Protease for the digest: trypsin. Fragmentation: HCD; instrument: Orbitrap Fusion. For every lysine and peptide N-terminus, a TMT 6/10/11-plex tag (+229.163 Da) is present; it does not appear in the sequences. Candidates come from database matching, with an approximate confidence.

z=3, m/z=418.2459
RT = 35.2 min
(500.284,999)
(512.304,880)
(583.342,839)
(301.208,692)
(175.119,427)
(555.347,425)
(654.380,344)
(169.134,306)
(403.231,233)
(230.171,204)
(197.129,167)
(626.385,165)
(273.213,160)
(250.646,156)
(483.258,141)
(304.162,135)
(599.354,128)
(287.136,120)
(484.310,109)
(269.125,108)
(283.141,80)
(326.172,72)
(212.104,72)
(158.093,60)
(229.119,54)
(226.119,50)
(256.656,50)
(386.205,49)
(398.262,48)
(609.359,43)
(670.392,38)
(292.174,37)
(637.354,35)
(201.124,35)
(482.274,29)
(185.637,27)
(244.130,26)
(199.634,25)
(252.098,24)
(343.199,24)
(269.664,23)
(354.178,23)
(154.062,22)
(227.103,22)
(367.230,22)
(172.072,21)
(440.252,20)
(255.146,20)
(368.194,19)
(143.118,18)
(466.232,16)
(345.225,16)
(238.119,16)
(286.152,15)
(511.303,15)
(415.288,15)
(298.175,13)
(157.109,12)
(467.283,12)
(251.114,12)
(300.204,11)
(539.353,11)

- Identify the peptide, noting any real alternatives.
  APNAAVPVER
Reliability: firm

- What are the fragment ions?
  157.109: y1-H2O
158.093: y1-NH3
169.134: VP-CO internal
175.119: y1
197.129: VP internal
201.124: VE-CO internal
212.104: PN internal
229.119: VE internal
230.171: intact tag
250.646: y4++
273.213: a1
283.141: PNA internal
286.152: y2-H2O
287.136: y2-NH3
301.208: b1
304.162: y2
326.172: PVE internal
354.178: PNAA internal
386.205: y3-NH3
398.262: b2
403.231: y3
482.274: y4-H2O
483.258: y4-NH3
484.310: a3
500.284: y4
512.304: b3
555.347: a4
583.342: b4
599.354: y5
626.385: a5
637.354: b5-NH3
654.380: b5
670.392: y6